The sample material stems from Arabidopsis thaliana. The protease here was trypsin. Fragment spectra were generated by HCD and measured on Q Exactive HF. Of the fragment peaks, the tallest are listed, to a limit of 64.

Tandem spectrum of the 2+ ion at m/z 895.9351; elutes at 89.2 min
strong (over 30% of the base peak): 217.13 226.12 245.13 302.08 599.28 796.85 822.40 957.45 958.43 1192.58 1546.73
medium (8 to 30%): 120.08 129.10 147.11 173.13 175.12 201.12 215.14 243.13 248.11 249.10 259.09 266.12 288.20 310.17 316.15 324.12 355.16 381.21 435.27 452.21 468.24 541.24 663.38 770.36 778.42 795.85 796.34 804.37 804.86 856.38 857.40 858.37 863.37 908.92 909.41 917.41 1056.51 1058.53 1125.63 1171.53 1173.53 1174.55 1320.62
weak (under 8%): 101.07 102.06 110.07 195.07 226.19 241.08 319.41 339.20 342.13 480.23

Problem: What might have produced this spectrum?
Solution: FPPEQPTTDDLDFIR
Probability correct: 0.99
Alternatives: n/a

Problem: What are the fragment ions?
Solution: immonium Q at 101.07 | immonium E at 102.06 | immonium F at 120.08 | y1 at 175.12 | a2 at 217.13 | b2 at 245.13 | y2 at 288.20 | int. PEQ at 355.16 | y3 at 435.27 | int. PPEQ at 452.21 | b5 at 599.28 | y5 at 663.38 | y6 at 778.42 | y14^2 at 822.40 | y10 at 1192.58 | y11 at 1320.62 | y13 at 1546.73

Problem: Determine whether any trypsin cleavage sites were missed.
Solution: Missed sites: 0.